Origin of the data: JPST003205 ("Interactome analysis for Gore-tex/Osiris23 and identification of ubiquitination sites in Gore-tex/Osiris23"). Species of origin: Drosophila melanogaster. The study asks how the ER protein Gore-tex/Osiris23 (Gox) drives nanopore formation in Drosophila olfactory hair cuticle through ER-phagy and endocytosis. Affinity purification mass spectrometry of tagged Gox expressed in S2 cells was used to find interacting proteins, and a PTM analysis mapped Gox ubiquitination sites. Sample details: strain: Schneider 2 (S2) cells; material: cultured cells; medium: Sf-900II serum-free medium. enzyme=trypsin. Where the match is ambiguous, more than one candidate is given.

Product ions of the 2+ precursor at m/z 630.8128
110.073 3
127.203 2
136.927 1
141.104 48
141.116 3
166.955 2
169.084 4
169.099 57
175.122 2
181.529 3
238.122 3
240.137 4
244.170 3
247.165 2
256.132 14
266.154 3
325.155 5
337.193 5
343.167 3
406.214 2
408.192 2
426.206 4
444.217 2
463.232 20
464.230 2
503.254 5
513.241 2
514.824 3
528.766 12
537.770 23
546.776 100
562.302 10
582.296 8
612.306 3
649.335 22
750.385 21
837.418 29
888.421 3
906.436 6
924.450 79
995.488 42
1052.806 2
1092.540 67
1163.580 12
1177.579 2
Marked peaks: 175.122 (y1 +R), 463.232 (y5), 562.302 (y6 +V), 649.335 (y7 +S), 750.385 (y8 +T), 837.418 (y9 +S), 924.450 (y10 +S), 995.488 (y11 +A), 1092.540 (y12 +P), 546.776 (y12^2), 1163.580 (y13 +A), 582.296 (y13^2), 169.099 (b2 +PA), 266.154 (b3 +P), 337.193 (b4 +A), 612.306 (b7 +SST), 906.436 (y10-H2O), 537.770 (y12-H2O^2), 406.214 (b5-H2O), 141.104 (a2), 238.122 (internal PAS-H2O), 240.137 (internal APA), 256.132 (internal PAS), 343.167 (internal PASS), 444.217 (internal PASST)
Sequence: PAPASSTSVGSGSR [0.99]
Chemical formula: C50H85N17O21
Mass error: +0.4 ppm
Protein match: Protein transport protein Sec61 subunit beta (Sec61beta, Q7JZN0)
Order not shown by the fragments: G10-S13